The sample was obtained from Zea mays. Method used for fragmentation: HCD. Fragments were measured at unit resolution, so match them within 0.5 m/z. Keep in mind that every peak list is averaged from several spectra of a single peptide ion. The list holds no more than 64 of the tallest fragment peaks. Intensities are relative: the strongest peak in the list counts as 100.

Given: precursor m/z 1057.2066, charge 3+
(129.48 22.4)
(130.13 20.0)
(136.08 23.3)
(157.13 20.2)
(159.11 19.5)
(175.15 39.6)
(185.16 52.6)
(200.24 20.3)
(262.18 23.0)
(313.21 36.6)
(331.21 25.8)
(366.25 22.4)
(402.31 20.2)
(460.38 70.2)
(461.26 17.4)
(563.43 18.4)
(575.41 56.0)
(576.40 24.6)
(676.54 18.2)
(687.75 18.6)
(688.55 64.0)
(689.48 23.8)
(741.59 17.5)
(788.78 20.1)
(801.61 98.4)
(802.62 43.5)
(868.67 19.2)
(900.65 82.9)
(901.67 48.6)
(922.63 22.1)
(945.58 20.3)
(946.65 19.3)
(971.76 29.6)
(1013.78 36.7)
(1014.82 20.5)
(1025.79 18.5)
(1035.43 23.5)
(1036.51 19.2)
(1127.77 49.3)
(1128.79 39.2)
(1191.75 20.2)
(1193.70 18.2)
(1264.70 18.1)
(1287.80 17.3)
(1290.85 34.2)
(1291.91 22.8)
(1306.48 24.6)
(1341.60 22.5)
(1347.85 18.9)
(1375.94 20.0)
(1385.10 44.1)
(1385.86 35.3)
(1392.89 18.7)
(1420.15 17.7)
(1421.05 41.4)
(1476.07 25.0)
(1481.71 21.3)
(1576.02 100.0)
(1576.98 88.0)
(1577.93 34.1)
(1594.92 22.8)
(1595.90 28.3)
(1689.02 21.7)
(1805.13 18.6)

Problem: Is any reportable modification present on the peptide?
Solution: Modifications to report: none.

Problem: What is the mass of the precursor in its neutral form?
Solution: Computed: 3168.598 Da. Method: (m/z − 1.00728) × 3.

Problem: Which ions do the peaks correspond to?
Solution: 262.18 y2, 460.38 y4, 575.41 y5, 688.55 y6, 801.61 y7, 900.65 y8, 1013.78 y9, 1127.77 y10, 1290.85 y11, 1576.02 y14, 788.78 y14²⁺, 1689.02 y15, 1341.60 y23²⁺, 1385.10 y24²⁺, 1420.15 y25²⁺, 331.21 b3, 402.31 b4, 1481.71 b13, 741.59 b13²⁺, 1594.92 b14, 1375.94 y24-H2O²⁺, 185.16 b2-H2O, 313.21 b3-H2O, 175.15 y1 or a2, 136.08 Y immonium, 461.26 y4 isotope, 576.40 y5 isotope, 689.48 y6 isotope, 802.62 y7 isotope, 901.67 y8 isotope, 1014.82 y9 isotope, 1128.79 y10 isotope, 1291.91 y11 isotope, 1576.98 y14 isotope, 1595.90 b14 isotope

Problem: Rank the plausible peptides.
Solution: TTQASATEYYLHDLPSTYNLVLLDVVSR
Estimated probability: 99%

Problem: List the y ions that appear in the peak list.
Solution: y2, y4, y5, y6, y7, y8, y9, y10, y11, y14, y15, y23, y24 and y25.

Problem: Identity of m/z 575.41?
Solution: The m/z 575.41 peak is y5, meaning the last 5 residues (DVVSR), charge 1+.

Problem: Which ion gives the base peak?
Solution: mz=1576.02; ion=y14; description=the last 14 residues (PSTYNLVLLDVVSR), charge 1+

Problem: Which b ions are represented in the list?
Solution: b3, b4, b13 and b14.